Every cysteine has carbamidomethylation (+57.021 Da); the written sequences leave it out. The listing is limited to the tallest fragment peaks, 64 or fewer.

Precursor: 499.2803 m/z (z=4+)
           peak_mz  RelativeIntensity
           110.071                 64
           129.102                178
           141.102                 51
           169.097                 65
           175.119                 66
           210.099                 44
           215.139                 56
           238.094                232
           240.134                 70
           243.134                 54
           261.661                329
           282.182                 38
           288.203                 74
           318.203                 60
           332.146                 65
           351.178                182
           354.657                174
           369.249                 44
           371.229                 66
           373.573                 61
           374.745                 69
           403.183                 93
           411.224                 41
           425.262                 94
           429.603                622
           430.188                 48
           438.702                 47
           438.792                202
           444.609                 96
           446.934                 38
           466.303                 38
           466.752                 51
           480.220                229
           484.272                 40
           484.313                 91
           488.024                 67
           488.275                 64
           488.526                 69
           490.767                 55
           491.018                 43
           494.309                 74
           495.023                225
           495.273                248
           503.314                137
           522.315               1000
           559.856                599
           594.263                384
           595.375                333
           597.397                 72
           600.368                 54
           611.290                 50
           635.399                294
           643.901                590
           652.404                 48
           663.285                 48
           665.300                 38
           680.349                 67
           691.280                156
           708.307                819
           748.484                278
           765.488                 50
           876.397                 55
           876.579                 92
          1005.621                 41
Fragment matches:
- 522.315: y(4)
- 708.307: b(6)
- 429.603: y(11)^3+
- 559.856: y(9)^2+
- 643.901: y(11)^2+
- 594.263: b(5)
- 595.375: y(10)^2+
- 261.661: y(4)^2+
- 635.399: y(5)
- 748.484: y(6)
- 495.273: precursor-NH3^4+ 13C
- 238.094: b(2)
- 480.220: b(4)
- 495.023: precursor-NH3^4+
- 438.792: y(7)^2+
- 351.178: b(3)
- 354.657: b(6)^2+
- 691.280: b(6)-NH3
- 503.314: y(8)^2+
- 425.262: y(3)
- 403.183: b(7)^2+
- 876.579: y(7)
- 484.313: internal LEKL
- 494.309: y(8)-H2O^2+
- 288.203: y(2)
- 374.745: y(6)^2+
- 680.349: b(12)^2+
- 371.229: internal LEK
- 175.119: y(1)
- 169.097: internal PA
- 110.071: immonium H
- 373.573: y(9)^3+
- 318.203: y(5)^2+
- 215.139: internal LE-CO
- 876.397: b(8)
- 243.134: internal LE
- 141.102: internal PA-CO
- 430.188: b(8)-NH3^2+
- 652.404: internal PALEKL
- 438.702: b(8)^2+
- 210.099: a(2)
- 411.224: internal PALE
- 1005.621: y(8)
- 282.182: internal PAL
First choice: [Carbamyl]-GHLENNPALEKLLPHIR
Confidence: very strong, 99%
PTMs: carbamylation on the N-terminus
Formula: C88H144N28O25
Precursor mass error: +3.2 ppm
Matched intensity: 87%
Observed mass: 1993.092 Da
Residues the ladder does not order: G1-H2

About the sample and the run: organism=Homo sapiens. Recorded for this sample: clinical group: histologically normal; time: fetal; material: ovary; extract: basic reversed-phase peptide fractionation; method: basic reversed-phase fractionation, LTQ Orbitrap Velos; fraction: 13. Protease: trypsin. Fragment ions were generated by HCD.